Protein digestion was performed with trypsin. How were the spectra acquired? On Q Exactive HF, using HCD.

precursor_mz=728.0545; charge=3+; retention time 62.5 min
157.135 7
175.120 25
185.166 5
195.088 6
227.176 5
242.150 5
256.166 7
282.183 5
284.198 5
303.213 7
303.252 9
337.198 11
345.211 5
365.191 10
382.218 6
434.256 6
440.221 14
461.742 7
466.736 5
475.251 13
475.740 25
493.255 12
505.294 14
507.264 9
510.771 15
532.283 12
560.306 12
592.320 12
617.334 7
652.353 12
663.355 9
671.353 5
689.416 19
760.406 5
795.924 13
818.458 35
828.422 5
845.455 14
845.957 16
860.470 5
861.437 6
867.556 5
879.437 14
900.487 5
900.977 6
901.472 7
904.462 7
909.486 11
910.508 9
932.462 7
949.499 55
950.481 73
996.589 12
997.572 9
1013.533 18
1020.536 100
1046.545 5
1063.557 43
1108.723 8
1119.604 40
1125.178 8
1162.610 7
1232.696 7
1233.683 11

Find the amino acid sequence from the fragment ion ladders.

The neutral mass calculated from the precursor m/z 728.0545 and charge 3+ is 2181.142 Da.

Reading the y ions from the C-terminus, with water plus a proton (19.018) as the start:
y1 175.120: +156.102 = R
y2 303.213: +128.093 = K
y3 434.256: +131.043 = M
y4 505.294: +71.038 = A
y 689.416: +184.122 = tentatively A + L/I, order unknown
y 818.458: +129.042 = E
y 949.499: +131.041 = M
y 1020.536: +71.037 = A
y 1119.604: +99.068 = V
y 1232.696: +113.092 = L/I
Last y ion to whole peptide (MH+): 949.45 = a stretch that the mass alone does not identify

The b series is read from the N-terminus and starts from a proton (1.007):
b 365.191: +364.184 = a stretch that the mass alone does not identify
b 493.255: +128.064 = Q
b 592.320: +99.065 = V
b 663.355: +71.035 = A
b 879.437: +216.082 = tentatively C + L/I, or D + T, or E + S, order unknown
b 950.481: +71.044 = A
b 1063.557: +113.076 = L/I
b 1162.610: +99.053 = V

Partial sequence: [364.184 Da]QVA[216.082 Da]ALVAME[184.122 Da]AMKR. L stands for leucine or isoleucine, which have the same mass.

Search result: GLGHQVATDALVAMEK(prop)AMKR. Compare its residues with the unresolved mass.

Gap 364.184 -> GLGH (364.186)
Gap 216.082 -> TD (216.075)
Gap 184.122 -> K(prop) (184.121)
Its calculated mass is 2181.140 Da, and the precursor gives 2181.142.

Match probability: 90%
Peak annotations:
y1 175.120
int(GH) 195.088
int(K(prop)A) 256.166
int(ALV) 284.198
y2 303.213
a4 337.198
y5++ 345.211
b4 365.191
y3 434.256
b9++ 440.221
b10-H2O++ 466.736
y7++ 475.251
b10++ 475.740
b5 493.255
y4 505.294
y8++ 510.771
b11++ 532.283
y9++ 560.306
b6 592.320
b13++ 617.334
b7 663.355
y18+++ 671.353
y5 689.416
y13++ 760.406
y14++ 795.924
y6 818.458
y15++ 845.455
y15++ 13C 845.957
b9 879.437
y16-H2O++ 900.487
y16-NH3++ 900.977
y16-NH3++ 13C 901.472
y16++ 909.486
b10-H2O 932.462
y7 949.499
b10 950.481
y8 1020.536
b11 1063.557
y9 1119.604
b12 1162.610
y10 1232.696